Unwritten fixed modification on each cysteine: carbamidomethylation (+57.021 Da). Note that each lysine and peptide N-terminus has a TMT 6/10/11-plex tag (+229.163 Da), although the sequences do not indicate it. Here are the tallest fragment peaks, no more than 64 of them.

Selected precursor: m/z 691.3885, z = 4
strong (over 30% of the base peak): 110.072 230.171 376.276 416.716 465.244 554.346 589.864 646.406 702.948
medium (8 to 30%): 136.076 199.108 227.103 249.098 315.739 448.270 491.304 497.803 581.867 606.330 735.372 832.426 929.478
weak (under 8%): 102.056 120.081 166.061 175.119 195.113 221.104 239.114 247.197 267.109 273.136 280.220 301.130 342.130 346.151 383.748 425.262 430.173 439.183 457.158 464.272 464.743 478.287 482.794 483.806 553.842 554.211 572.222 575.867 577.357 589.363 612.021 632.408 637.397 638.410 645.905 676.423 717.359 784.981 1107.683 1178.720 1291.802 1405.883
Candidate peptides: unassigned
Neutral mass: 2761.525 Da

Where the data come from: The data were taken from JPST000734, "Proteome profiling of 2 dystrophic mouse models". Taxon: Mus musculus. The sample: strain: C57BL/6 background; material: tibialis anterior muscle; health: mixed: healthy and Duchenne muscular dystrophy models; time: 80 weeks of age; multiplexed genotypes: wild type, mdx, mdx52 (3 mice each); fraction: IEF fraction 60. For digestion, trypsin was used. Fragmentation was carried out by HCD, with Q Exactive as the instrument.